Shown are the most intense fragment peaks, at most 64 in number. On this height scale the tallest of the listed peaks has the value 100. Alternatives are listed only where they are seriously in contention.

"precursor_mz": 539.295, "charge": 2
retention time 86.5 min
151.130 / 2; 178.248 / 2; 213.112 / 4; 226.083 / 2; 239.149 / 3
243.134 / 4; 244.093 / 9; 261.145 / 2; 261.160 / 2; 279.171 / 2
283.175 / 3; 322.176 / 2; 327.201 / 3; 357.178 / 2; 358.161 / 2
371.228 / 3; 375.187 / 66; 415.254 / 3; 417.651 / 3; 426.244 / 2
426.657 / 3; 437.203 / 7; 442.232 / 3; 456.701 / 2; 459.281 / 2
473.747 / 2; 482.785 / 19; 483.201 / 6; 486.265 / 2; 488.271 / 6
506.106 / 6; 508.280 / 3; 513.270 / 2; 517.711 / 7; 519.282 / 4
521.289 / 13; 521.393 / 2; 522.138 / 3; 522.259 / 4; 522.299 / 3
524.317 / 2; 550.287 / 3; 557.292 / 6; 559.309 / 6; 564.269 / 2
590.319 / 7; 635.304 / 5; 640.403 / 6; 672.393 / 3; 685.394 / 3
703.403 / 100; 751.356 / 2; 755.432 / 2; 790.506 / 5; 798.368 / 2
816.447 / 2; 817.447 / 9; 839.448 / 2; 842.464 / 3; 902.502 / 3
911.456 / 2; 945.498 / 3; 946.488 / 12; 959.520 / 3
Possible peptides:
1) EYILALNEL (prob. 99%)
Modifications: none
Calculated monoisotopic mass: 1076.5754 Da
Matched intensity: 57%
Bond coverage: 6 of 8
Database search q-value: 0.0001
Neutral mass: 1076.575 Da
Residues the ladder does not order: E1-I3
Interpreted peaks:
703.403 → b6
375.187 → y3
946.488 → b8
817.447 → b7
244.093 → int. NE
590.319 → b5
559.309 → y5
488.271 → y4
243.134 → y2-H2O
519.282 → b4
672.393 → y6
685.394 → b6-H2O
358.161 → y3-NH3
226.083 → int. NE-H2O
261.145 → y2
357.178 → y3-H2O

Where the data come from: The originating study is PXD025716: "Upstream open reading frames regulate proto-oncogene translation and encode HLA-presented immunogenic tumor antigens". The sample originates from Homo sapiens. Conditions of this sample: material: CD34-enriched hematopoietic progenitor cells from mobilized blood; clinical group: benign (no hematological malignancy); extract: HLA class I peptides (W6/32 immunoaffinity); method: nano-LC-MS/MS, Orbitrap Fusion Lumos, CID, positive. Enzyme field: none; sample not digested. Fragmented by CID.